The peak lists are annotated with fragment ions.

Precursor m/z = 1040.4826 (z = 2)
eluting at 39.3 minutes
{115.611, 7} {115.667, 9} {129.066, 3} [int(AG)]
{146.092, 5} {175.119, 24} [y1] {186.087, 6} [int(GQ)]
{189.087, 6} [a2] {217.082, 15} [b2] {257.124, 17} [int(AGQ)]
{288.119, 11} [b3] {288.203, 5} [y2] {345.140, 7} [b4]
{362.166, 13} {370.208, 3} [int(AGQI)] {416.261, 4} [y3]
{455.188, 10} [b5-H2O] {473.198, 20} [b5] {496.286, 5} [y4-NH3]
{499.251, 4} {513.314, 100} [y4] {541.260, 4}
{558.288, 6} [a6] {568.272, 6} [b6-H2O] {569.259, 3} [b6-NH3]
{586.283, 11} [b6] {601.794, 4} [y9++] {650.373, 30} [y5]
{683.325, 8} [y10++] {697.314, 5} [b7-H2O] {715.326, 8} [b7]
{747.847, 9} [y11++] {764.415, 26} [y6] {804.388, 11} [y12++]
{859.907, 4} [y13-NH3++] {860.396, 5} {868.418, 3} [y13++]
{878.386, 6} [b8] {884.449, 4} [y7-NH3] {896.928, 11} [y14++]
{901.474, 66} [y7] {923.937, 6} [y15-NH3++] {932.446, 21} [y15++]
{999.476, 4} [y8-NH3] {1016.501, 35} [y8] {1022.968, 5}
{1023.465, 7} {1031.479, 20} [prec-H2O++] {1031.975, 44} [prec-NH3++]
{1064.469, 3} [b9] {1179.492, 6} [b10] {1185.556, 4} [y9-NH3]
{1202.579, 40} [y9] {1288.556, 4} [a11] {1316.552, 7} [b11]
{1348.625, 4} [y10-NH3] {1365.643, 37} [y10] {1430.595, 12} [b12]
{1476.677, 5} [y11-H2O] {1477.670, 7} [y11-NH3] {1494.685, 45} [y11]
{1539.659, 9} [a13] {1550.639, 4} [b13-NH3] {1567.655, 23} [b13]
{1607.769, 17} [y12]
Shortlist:
1. SEAGQIEYWDHNHPQIR, 99%
Modified residues: none
Molecular formula: C91H130N28O29
Calculated mass: 2078.9559 Da
Precursor mass error: -2.5 ppm
Intensity explained: 93%

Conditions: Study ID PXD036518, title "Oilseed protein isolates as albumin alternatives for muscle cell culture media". Sample conditions: organism: Brassica napus; material: rapeseed protein isolate; extract: alkaline extraction, acid precipitation, soluble at pH 7.2, ultrafiltration 3 kDa. Protein cleavage by trypsin. The instrument was Orbitrap Exploris 480, and the fragmentation method was HCD.